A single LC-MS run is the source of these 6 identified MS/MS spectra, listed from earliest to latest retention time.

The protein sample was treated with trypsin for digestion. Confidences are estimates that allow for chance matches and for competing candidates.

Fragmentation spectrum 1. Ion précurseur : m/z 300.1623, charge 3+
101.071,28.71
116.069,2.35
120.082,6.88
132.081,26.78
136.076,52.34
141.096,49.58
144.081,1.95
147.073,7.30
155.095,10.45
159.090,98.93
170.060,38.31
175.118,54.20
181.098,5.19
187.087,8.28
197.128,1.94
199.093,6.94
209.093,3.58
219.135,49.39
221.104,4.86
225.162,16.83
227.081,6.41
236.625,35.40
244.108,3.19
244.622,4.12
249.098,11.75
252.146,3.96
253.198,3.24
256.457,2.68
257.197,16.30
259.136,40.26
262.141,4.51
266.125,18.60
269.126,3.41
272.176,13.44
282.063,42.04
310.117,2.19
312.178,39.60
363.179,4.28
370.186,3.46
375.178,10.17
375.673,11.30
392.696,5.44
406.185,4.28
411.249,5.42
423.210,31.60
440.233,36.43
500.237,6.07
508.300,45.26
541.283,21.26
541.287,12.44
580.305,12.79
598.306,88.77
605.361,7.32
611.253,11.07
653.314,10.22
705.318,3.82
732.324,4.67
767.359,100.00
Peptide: LWGTQHR at M+1 (99%)
Order not shown by the fragments: none
Explained peaks:
101.071,28.71 = immonium Q
116.069,2.35 = ?
120.082,6.88 = ?
132.081,26.78 = ?
136.076,52.34 = ?
141.096,49.58 = ?
144.081,1.95 = ?
147.073,7.30 = ?
155.095,10.45 = ?
159.090,98.93 = immonium W
170.060,38.31 = ?
175.118,54.20 = y1
181.098,5.19 = y4^3
187.087,8.28 = ?
197.128,1.94 = ?
199.093,6.94 = ?
209.093,3.58 = ?
219.135,49.39 = ?
221.104,4.86 = ?
225.162,16.83 = ?
227.081,6.41 = ?
236.625,35.40 = ?
244.108,3.19 = int WG
244.622,4.12 = ?
249.098,11.75 = ?
252.146,3.96 = ?
253.198,3.24 = ?
256.457,2.68 = ?
257.197,16.30 = ?
259.136,40.26 = ?
262.141,4.51 = y4-18^2
266.125,18.60 = int QH
269.126,3.41 = ?
272.176,13.44 = a2
282.063,42.04 = ?
310.117,2.19 = ?
312.178,39.60 = y2
363.179,4.28 = ?
370.186,3.46 = ?
375.178,10.17 = ?
375.673,11.30 = ?
392.696,5.44 = y6^2
406.185,4.28 = ?
411.249,5.42 = ?
423.210,31.60 = y3-17
440.233,36.43 = y3
500.237,6.07 = ?
508.300,45.26 = ?
541.283,21.26 = y4
541.287,12.44 = ?
580.305,12.79 = ?
598.306,88.77 = y5
605.361,7.32 = ?
611.253,11.07 = ?
653.314,10.22 = ?
705.318,3.82 = ?
732.324,4.67 = ?
767.359,100.00 = y6-17

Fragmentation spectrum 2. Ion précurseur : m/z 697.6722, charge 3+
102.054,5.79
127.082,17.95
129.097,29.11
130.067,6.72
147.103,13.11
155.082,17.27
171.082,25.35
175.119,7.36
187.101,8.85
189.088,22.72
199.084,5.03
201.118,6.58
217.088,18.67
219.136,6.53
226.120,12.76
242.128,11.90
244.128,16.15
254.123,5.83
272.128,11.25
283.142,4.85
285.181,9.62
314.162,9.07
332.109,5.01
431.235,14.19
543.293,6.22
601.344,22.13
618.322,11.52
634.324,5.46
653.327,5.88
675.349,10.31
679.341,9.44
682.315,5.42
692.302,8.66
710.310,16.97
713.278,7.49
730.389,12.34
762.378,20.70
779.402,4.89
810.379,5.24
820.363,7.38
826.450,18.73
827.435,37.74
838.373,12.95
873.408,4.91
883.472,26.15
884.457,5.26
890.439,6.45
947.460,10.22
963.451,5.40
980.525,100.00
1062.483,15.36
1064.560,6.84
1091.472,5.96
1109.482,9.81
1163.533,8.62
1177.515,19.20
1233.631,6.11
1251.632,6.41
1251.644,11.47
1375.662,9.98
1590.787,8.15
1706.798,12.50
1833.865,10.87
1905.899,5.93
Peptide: PQGLFRSEDNGQSWENVK (90%)
Precursor mass error: +6.2 ppm | Order not shown by the fragments: P1-Q2, L4-F5, R6-N10, W14-K18
Explained peaks:
102.054,5.79 = immonium E
127.082,17.95 = ?
129.097,29.11 = ?
130.067,6.72 = ?
147.103,13.11 = ?
155.082,17.27 = ?
171.082,25.35 = ?
175.119,7.36 = ?
187.101,8.85 = ?
189.088,22.72 = ?
199.084,5.03 = ?
201.118,6.58 = ?
217.088,18.67 = ?
219.136,6.53 = ?
226.120,12.76 = b2
242.128,11.90 = ?
244.128,16.15 = ?
254.123,5.83 = ?
272.128,11.25 = ?
283.142,4.85 = b3
285.181,9.62 = ?
314.162,9.07 = ?
332.109,5.01 = ?
431.235,14.19 = ?
543.293,6.22 = b5
601.344,22.13 = ?
618.322,11.52 = ?
634.324,5.46 = ?
653.327,5.88 = ?
675.349,10.31 = y5
679.341,9.44 = ?
682.315,5.42 = ?
692.302,8.66 = ?
710.310,16.97 = ?
713.278,7.49 = ?
730.389,12.34 = ?
762.378,20.70 = y6
779.402,4.89 = ?
810.379,5.24 = ?
820.363,7.38 = ?
826.450,18.73 = ?
827.435,37.74 = ?
838.373,12.95 = ?
873.408,4.91 = y7-17
883.472,26.15 = ?
884.457,5.26 = ?
890.439,6.45 = y7
947.460,10.22 = y8
963.451,5.40 = ?
980.525,100.00 = ?
1062.483,15.36 = ?
1064.560,6.84 = ?
1091.472,5.96 = ?
1109.482,9.81 = ?
1163.533,8.62 = ?
1177.515,19.20 = ?
1233.631,6.11 = ?
1251.632,6.41 = ?
1251.644,11.47 = ?
1375.662,9.98 = ?
1590.787,8.15 = ?
1706.798,12.50 = ?
1833.865,10.87 = ?
1905.899,5.93 = ?

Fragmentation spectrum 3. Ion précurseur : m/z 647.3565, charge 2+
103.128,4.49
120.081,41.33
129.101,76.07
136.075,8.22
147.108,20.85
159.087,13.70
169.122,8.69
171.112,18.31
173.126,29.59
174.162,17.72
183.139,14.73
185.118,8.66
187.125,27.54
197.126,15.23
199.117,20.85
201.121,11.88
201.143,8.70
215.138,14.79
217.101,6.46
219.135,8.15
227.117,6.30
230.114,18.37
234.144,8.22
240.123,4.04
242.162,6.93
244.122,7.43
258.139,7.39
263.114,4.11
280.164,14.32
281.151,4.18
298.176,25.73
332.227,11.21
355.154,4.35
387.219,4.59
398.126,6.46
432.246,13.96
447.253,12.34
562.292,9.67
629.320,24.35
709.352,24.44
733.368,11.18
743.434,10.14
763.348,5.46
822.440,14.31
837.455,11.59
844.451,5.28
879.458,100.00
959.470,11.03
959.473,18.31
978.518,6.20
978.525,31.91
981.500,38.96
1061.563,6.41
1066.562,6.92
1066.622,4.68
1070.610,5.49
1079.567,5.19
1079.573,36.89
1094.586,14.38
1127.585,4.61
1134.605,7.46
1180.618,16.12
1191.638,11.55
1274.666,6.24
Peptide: LTTVGLFDDGKK (99%)
Precursor mass error: +0.6 ppm | Order not shown by the fragments: G10-K12
Explained peaks:
103.128,4.49 = ?
120.081,41.33 = immonium F
129.101,76.07 = y1-18
136.075,8.22 = ?
147.108,20.85 = ?
159.087,13.70 = ?
169.122,8.69 = ?
171.112,18.31 = ?
173.126,29.59 = ?
174.162,17.72 = ?
183.139,14.73 = ?
185.118,8.66 = ?
187.125,27.54 = ?
197.126,15.23 = b2-18
199.117,20.85 = ?
201.121,11.88 = ?
201.143,8.70 = ?
215.138,14.79 = b2
217.101,6.46 = ?
219.135,8.15 = ?
227.117,6.30 = ?
230.114,18.37 = ?
234.144,8.22 = ?
240.123,4.04 = ?
242.162,6.93 = ?
244.122,7.43 = ?
258.139,7.39 = ?
263.114,4.11 = ?
280.164,14.32 = ?
281.151,4.18 = ?
298.176,25.73 = b3-18
332.227,11.21 = y3
355.154,4.35 = ?
387.219,4.59 = ?
398.126,6.46 = ?
432.246,13.96 = ?
447.253,12.34 = y4
562.292,9.67 = y5
629.320,24.35 = ?
709.352,24.44 = y6
733.368,11.18 = ?
743.434,10.14 = ?
763.348,5.46 = ?
822.440,14.31 = y7
837.455,11.59 = ?
844.451,5.28 = ?
879.458,100.00 = y8
959.470,11.03 = ?
959.473,18.31 = ?
978.518,6.20 = ?
978.525,31.91 = y9
981.500,38.96 = ?
1061.563,6.41 = y10-18
1066.562,6.92 = ?
1066.622,4.68 = ?
1070.610,5.49 = ?
1079.567,5.19 = ?
1079.573,36.89 = y10
1094.586,14.38 = ?
1127.585,4.61 = ?
1134.605,7.46 = ?
1180.618,16.12 = y11
1191.638,11.55 = ?
1274.666,6.24 = ?

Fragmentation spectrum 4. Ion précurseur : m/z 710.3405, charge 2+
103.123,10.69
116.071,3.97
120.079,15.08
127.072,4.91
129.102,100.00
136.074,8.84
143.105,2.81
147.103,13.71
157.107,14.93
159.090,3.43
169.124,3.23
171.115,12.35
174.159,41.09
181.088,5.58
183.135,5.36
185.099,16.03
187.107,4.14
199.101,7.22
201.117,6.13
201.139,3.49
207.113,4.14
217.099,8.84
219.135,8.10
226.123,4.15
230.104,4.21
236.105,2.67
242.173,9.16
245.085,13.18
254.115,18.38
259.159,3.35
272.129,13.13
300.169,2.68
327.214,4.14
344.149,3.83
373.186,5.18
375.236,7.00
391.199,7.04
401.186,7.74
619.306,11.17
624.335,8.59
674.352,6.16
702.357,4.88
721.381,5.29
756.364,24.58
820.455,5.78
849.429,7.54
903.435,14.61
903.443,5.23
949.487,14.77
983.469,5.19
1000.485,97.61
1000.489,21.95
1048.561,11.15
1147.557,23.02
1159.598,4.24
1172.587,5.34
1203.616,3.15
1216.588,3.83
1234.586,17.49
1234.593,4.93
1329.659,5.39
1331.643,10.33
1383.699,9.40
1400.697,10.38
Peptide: SPSFPFHEDVTR at M+1 (99%)
Order not shown by the fragments: E8-D9, V10-R12
Explained peaks:
103.123,10.69 = ?
116.071,3.97 = ?
120.079,15.08 = immonium F
127.072,4.91 = ?
129.102,100.00 = ?
136.074,8.84 = ?
143.105,2.81 = ?
147.103,13.71 = ?
157.107,14.93 = y1-18
159.090,3.43 = ?
169.124,3.23 = ?
171.115,12.35 = ?
174.159,41.09 = ?
181.088,5.58 = ?
183.135,5.36 = ?
185.099,16.03 = ?
187.107,4.14 = ?
199.101,7.22 = ?
201.117,6.13 = ?
201.139,3.49 = ?
207.113,4.14 = ?
217.099,8.84 = ?
219.135,8.10 = ?
226.123,4.15 = ?
230.104,4.21 = ?
236.105,2.67 = ?
242.173,9.16 = ?
245.085,13.18 = ?
254.115,18.38 = b3-18
259.159,3.35 = ?
272.129,13.13 = ?
300.169,2.68 = ?
327.214,4.14 = ?
344.149,3.83 = int EDV
373.186,5.18 = ?
375.236,7.00 = y3
391.199,7.04 = ?
401.186,7.74 = b4-18
619.306,11.17 = y5
624.335,8.59 = ?
674.352,6.16 = ?
702.357,4.88 = ?
721.381,5.29 = ?
756.364,24.58 = y6
820.455,5.78 = ?
849.429,7.54 = ?
903.435,14.61 = y7
903.443,5.23 = ?
949.487,14.77 = ?
983.469,5.19 = y8-17
1000.485,97.61 = y8
1000.489,21.95 = ?
1048.561,11.15 = ?
1147.557,23.02 = y9
1159.598,4.24 = ?
1172.587,5.34 = ?
1203.616,3.15 = ?
1216.588,3.83 = y10-18
1234.586,17.49 = y10
1234.593,4.93 = ?
1329.659,5.39 = ?
1331.643,10.33 = y11
1383.699,9.40 = ?
1400.697,10.38 = ?

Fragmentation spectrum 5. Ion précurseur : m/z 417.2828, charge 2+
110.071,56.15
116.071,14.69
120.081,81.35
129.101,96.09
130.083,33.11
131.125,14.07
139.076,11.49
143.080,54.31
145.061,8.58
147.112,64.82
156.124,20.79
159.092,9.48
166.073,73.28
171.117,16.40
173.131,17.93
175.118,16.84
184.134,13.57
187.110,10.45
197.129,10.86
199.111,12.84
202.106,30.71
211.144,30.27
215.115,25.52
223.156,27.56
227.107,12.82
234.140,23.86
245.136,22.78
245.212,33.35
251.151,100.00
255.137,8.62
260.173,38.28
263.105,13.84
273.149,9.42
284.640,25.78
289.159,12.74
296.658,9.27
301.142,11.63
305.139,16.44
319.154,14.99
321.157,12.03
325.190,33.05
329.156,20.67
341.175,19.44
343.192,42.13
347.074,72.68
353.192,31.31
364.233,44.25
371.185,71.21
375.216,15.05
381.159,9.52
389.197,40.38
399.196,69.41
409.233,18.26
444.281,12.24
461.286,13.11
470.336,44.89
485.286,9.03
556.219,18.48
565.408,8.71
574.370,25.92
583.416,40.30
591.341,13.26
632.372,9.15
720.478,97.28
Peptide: IHLPIIK (99%)
Precursor mass error: -2.9 ppm | Order not shown by the fragments: none
Explained peaks:
110.071,56.15 = immonium H
116.071,14.69 = ?
120.081,81.35 = ?
129.101,96.09 = y1-18
130.083,33.11 = ?
131.125,14.07 = ?
139.076,11.49 = ?
143.080,54.31 = ?
145.061,8.58 = ?
147.112,64.82 = y1
156.124,20.79 = ?
159.092,9.48 = ?
166.073,73.28 = ?
171.117,16.40 = ?
173.131,17.93 = ?
175.118,16.84 = ?
184.134,13.57 = ?
187.110,10.45 = ?
197.129,10.86 = ?
199.111,12.84 = ?
202.106,30.71 = ?
211.144,30.27 = ?
215.115,25.52 = ?
223.156,27.56 = a2
227.107,12.82 = ?
234.140,23.86 = ?
245.136,22.78 = ?
245.212,33.35 = ?
251.151,100.00 = b2
255.137,8.62 = ?
260.173,38.28 = ?
263.105,13.84 = ?
273.149,9.42 = ?
284.640,25.78 = ?
289.159,12.74 = ?
296.658,9.27 = ?
301.142,11.63 = ?
305.139,16.44 = ?
319.154,14.99 = ?
321.157,12.03 = ?
325.190,33.05 = ?
329.156,20.67 = ?
341.175,19.44 = ?
343.192,42.13 = ?
347.074,72.68 = ?
353.192,31.31 = ?
364.233,44.25 = b3
371.185,71.21 = ?
375.216,15.05 = ?
381.159,9.52 = ?
389.197,40.38 = ?
399.196,69.41 = ?
409.233,18.26 = ?
444.281,12.24 = ?
461.286,13.11 = b4
470.336,44.89 = y4
485.286,9.03 = ?
556.219,18.48 = ?
565.408,8.71 = ?
574.370,25.92 = b5
583.416,40.30 = y5
591.341,13.26 = ?
632.372,9.15 = ?
720.478,97.28 = y6

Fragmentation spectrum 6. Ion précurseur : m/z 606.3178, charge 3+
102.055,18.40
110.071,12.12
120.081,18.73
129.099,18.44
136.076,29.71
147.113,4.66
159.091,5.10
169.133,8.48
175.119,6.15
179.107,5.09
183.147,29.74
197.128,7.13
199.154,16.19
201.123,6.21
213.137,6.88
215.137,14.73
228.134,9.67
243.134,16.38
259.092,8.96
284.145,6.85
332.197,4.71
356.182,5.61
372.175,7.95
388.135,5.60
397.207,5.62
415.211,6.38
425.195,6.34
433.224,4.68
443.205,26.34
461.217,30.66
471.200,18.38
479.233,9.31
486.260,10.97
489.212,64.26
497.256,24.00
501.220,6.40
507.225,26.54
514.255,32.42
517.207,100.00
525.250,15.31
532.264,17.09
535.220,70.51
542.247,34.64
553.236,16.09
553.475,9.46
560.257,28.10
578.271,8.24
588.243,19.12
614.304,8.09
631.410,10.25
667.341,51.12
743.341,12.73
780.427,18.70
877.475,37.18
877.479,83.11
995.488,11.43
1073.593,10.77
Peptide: EIIEEEPVPILDTYR at M+1 (99%)
Order not shown by the fragments: E1-I2, I3-E5, P7-V8, L11-Y14
Explained peaks:
102.055,18.40 = a1
110.071,12.12 = ?
120.081,18.73 = ?
129.099,18.44 = ?
136.076,29.71 = immonium Y
147.113,4.66 = ?
159.091,5.10 = ?
169.133,8.48 = ?
175.119,6.15 = y1
179.107,5.09 = ?
183.147,29.74 = ?
197.128,7.13 = ?
199.154,16.19 = ?
201.123,6.21 = ?
213.137,6.88 = ?
215.137,14.73 = a2
228.134,9.67 = ?
243.134,16.38 = b2
259.092,8.96 = ?
284.145,6.85 = ?
332.197,4.71 = ?
356.182,5.61 = ?
372.175,7.95 = int IEE
388.135,5.60 = int EEE
397.207,5.62 = ?
415.211,6.38 = ?
425.195,6.34 = ?
433.224,4.68 = ?
443.205,26.34 = ?
461.217,30.66 = ?
471.200,18.38 = ?
479.233,9.31 = ?
486.260,10.97 = ?
489.212,64.26 = ?
497.256,24.00 = ?
501.220,6.40 = int IEEE
507.225,26.54 = ?
514.255,32.42 = ?
517.207,100.00 = ?
525.250,15.31 = ?
532.264,17.09 = ?
535.220,70.51 = ?
542.247,34.64 = ?
553.236,16.09 = ?
553.475,9.46 = ?
560.257,28.10 = ?
578.271,8.24 = ?
588.243,19.12 = ?
614.304,8.09 = b5
631.410,10.25 = ?
667.341,51.12 = y5
743.341,12.73 = b6
780.427,18.70 = y6
877.475,37.18 = ?
877.479,83.11 = y7
995.488,11.43 = ?
1073.593,10.77 = y9